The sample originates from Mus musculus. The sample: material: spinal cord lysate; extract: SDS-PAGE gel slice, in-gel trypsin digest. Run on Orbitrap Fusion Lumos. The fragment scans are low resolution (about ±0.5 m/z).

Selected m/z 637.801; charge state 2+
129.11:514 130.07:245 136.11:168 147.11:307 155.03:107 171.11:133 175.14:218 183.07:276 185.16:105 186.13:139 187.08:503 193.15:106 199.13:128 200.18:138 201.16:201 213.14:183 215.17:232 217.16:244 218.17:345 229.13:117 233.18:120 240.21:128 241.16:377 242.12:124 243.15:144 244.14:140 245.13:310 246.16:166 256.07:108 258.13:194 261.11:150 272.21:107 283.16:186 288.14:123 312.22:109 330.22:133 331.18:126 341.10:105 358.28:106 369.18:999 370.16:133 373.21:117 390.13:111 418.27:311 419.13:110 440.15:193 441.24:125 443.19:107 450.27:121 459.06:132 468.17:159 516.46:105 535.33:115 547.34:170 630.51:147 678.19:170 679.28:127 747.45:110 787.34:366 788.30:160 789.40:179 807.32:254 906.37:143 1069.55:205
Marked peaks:
ion	m/z
y1-H2O+	129.11
y1+	147.11
y2-H2O+	200.18
y2-NH3+	201.16
a2+	213.14
y2+	218.17
b2+	241.16
a3+	341.10
b3+	369.18
b3+ iso1	370.16
y4+	418.27
y4+ iso1	419.13
a4+	440.15
b4-H2O+	450.27
b4+	468.17
y5+	547.34
y7-H2O+	789.40
y7+	807.32
y8+	906.37
Best hit: [-17.0265]-QEQVEMESLAK
Estimated confidence: 0.99
Mods: ammonia loss on the N-terminus
Elemental formula: C53H87N13O21S
Share of listed intensity explained: 40%
Cleavages seen: 7 of 10
Taxon: Mus musculus
Observed mass: 1273.587 Da